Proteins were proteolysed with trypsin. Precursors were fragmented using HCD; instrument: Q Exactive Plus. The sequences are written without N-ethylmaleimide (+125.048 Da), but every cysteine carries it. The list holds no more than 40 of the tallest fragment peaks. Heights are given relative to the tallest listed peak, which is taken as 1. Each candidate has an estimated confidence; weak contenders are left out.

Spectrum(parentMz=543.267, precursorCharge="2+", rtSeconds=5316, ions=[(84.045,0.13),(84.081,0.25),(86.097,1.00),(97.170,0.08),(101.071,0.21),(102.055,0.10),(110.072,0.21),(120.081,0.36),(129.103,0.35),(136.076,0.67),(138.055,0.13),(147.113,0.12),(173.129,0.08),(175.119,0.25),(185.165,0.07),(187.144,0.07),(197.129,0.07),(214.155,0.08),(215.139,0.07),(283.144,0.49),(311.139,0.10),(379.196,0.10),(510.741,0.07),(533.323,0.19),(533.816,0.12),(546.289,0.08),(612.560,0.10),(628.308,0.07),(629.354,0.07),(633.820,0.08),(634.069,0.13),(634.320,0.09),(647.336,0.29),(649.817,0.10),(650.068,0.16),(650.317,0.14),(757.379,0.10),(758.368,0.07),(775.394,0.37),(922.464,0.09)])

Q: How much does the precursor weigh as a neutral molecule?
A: Subtract 1.00728 from the m/z and multiply the result by 2: 1084.519 Da.

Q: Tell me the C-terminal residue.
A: Arginine (R)

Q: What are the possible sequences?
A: YFQTELER (99%)

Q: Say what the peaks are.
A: {"y1": 175.119, "y4": 546.289, "y5": 647.336, "y6": 775.394, "y7": 922.464, "b2": 311.139, "y6-H2O": 757.379, "y6-NH3": 758.368, "y6-H2O²⁺": 379.196, "a2": 283.144, "imm(E-H2O)": 84.045, "imm(L/I)": 86.097, "imm(Q)": 101.071, "imm(E)": 102.055, "imm(F)": 120.081, "imm(Y)": 136.076}

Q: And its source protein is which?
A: HECT-type E3 ubiquitin transferase (HUWE1, X2JF73), residues 4777 to 4784.

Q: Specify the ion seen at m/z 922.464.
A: Peak m/z 922.464 -> y7: the last 7 residues (FQTELER), charge 1+.

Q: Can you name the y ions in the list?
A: y1, y4, y5, y6 and y7.